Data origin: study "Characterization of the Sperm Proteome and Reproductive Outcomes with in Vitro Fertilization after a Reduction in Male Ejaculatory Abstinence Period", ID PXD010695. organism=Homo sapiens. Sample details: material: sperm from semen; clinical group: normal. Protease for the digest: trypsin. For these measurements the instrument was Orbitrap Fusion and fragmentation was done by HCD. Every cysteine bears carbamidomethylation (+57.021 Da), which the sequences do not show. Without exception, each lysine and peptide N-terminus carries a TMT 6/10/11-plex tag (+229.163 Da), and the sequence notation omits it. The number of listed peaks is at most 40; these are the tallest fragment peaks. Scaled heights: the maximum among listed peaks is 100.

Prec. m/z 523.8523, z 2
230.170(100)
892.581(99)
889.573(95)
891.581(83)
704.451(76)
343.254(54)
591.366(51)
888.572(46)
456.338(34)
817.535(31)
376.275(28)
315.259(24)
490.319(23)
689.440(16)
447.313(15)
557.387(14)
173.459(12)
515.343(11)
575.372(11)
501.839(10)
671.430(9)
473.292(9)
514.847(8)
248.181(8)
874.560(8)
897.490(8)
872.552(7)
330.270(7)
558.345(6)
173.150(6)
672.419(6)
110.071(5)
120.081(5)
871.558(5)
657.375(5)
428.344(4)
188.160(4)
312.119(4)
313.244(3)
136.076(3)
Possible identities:
  ILVLGFR (confidence 0.70)
  another sequence or form (confidence 0.30)
Precursor neutral mass: 1045.690 Da
Annotated peaks:
imm. F: 120.081
cleaved tag: 230.170
a1: 315.259
b1: 343.254
a2: 428.344
b2: 456.338
precursor-18^2: 514.847
precursor-17^2: 515.343
y5: 591.366
y6: 704.451